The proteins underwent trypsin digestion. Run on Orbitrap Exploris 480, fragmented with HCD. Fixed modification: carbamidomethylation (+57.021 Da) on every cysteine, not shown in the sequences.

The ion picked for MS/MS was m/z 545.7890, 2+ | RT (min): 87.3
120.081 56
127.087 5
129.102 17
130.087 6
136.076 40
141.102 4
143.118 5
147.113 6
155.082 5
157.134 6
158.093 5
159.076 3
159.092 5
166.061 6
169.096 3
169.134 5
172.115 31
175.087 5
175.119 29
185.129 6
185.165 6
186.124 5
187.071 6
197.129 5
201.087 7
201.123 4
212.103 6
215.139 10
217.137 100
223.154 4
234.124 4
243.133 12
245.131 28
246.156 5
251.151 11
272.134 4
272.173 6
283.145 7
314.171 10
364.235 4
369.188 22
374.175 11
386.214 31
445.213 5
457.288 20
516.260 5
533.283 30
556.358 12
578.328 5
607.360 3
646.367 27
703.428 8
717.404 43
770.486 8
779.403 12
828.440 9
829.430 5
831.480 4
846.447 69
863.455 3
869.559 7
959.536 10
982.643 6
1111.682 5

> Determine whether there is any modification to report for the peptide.
The answer is no.

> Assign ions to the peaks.
  120.08 immonium F
  157.13 int AL-28
  158.09 y1-17
  175.12 y1
  185.13 int AL
  201.09 int EA
  212.10 int PN
  215.14 int LE-28
  217.14 a2
  243.13 int LE
  245.13 b2
  272.13 y2-17
  314.17 int LEA
  369.19 y3-17
  374.18 b3
  386.21 y3
  445.21 b4
  516.26 y4-17
  533.28 y4
  646.37 y5
  717.40 y6
  828.44 y7-18
  846.45 y7
  959.54 y8

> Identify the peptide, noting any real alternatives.
MLEALFPNR
Est. probability: 99%
Close rivals: -

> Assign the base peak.
It is a2 at m/z 217.137: the first 2 residues (ML), charge 1+, minus CO.

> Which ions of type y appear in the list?
y1, y3, y4, y5, y6, y7 and y8.